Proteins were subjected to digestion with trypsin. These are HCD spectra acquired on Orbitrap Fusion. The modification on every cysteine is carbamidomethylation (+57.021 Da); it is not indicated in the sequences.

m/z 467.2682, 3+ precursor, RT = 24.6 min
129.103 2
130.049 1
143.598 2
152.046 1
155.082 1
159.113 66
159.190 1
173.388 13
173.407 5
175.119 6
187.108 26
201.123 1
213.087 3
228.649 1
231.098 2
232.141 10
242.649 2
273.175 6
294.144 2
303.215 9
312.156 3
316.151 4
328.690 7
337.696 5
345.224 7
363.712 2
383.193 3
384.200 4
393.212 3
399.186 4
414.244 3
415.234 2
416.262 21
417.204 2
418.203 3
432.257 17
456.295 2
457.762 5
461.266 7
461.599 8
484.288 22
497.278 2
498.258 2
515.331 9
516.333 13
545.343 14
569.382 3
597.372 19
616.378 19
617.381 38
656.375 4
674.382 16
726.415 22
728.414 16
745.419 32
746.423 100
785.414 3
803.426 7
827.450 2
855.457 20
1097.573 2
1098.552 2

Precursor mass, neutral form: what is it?
1398.783 Da, obtained as 3 × (m/z − 1.00728).

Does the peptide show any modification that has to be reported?
Yes: deamidation on Q4.

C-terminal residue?
Arginine, i.e. R.

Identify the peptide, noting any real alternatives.
VRVQ(+0.98)LEEIEKR
Confidence: high, 95%
Could also be: none

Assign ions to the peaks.
m/z 175.119: y1+
m/z 303.215: y2+
m/z 432.257: y3+
m/z 545.343: y4+
m/z 273.175: y4++
m/z 674.382: y5+
m/z 337.696: y5++
m/z 803.426: y6+
m/z 484.288: b4+
m/z 242.649: b4++
m/z 597.372: b5+
m/z 726.415: b6+
m/z 363.712: b6++
m/z 855.457: b7+
m/z 143.598: y2-NH3++
m/z 414.244: y3-H2O+
m/z 415.234: y3-NH3+
m/z 656.375: y5-H2O+
m/z 328.690: y5-H2O++
m/z 785.414: y6-H2O+
m/z 393.212: y6-H2O++
m/z 456.295: a4+
m/z 569.382: a5+
m/z 461.266: precursor-H2O+++
m/z 461.599: precursor-H2O+++ M+1

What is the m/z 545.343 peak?
For m/z 545.343, the assignment is y4+: the last 4 residues (IEKR), charge 1+.

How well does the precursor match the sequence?
Theoretical m/z 467.2683; mass error -0.2 ppm.

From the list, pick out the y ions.
y1, y2, y3, y4, y5 and y6.

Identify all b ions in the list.
b4, b5, b6 and b7.